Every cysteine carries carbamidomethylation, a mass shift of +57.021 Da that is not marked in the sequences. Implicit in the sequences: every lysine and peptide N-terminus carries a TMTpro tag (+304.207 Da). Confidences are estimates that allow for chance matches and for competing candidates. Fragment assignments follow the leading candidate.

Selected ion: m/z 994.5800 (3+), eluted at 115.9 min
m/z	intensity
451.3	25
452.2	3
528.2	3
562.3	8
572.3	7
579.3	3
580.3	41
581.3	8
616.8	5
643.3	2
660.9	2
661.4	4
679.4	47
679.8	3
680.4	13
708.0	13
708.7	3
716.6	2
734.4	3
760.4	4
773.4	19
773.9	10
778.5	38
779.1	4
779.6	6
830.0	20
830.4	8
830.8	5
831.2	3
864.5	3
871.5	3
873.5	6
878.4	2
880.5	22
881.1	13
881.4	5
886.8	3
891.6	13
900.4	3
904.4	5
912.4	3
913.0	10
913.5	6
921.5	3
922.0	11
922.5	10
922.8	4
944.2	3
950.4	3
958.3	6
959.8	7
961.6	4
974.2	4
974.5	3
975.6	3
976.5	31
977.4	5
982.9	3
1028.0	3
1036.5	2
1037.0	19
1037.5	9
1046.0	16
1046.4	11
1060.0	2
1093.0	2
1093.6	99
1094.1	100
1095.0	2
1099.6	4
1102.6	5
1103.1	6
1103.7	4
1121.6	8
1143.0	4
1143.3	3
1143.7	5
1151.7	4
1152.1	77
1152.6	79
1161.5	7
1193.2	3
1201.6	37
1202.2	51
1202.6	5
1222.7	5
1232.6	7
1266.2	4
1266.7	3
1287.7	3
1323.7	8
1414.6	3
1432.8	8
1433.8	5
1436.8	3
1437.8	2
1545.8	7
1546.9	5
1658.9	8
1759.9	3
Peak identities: y1 451.3, y2 580.3, y3 679.4, y4 778.5, y5 891.6, y7 1121.6, y8 1222.7, y9 1323.7, y10 1436.8, b7 961.6, b12 1432.8, b13 1545.8, b13²⁺ 773.4, b14 1658.9, b14²⁺ 830.0, b15 1759.9, b15²⁺ 880.5, b18²⁺ 1046.0, b19²⁺ 1102.6, b20²⁺ 1152.6, b21²⁺ 1202.2, b22²⁺ 1266.2, y2-H2O 562.3, y3-H2O 661.4, y6-NH3 975.6, b12-H2O²⁺ 708.0, b16-H2O²⁺ 922.0, b18-H2O²⁺ 1037.0, b19-H2O²⁺ 1093.6, y1+i 452.2, y2+i 581.3, b12+i 1433.8, y10+i 1437.8, b13+i 1546.9
Putative peptide: SALENAASIASLLLTTETLVVEK, probability 0.99
PTMs: only the fixed ones; Formula: C120[13C]14H231N27[15N]4O43; Backbone bonds with an ion: 11 of 22; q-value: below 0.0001; Precursor neutral mass: 2980.718 Da; Order not shown by the fragments: S1-A7, S8-L12, E17-T18

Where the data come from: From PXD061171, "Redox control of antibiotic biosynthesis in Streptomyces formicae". Taxon: Streptomyces formicae. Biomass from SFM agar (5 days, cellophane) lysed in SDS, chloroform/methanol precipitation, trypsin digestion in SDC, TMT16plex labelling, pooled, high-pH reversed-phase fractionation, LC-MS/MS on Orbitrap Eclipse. Recorded for this sample: material: whole-cell biomass; medium: SFM agar; time: 5 days growth. The protein sample was treated with trypsin for digestion. Fragmentation by CID; spectra measured on Orbitrap Eclipse. Fragments were measured at unit resolution, so match them within 0.5 m/z.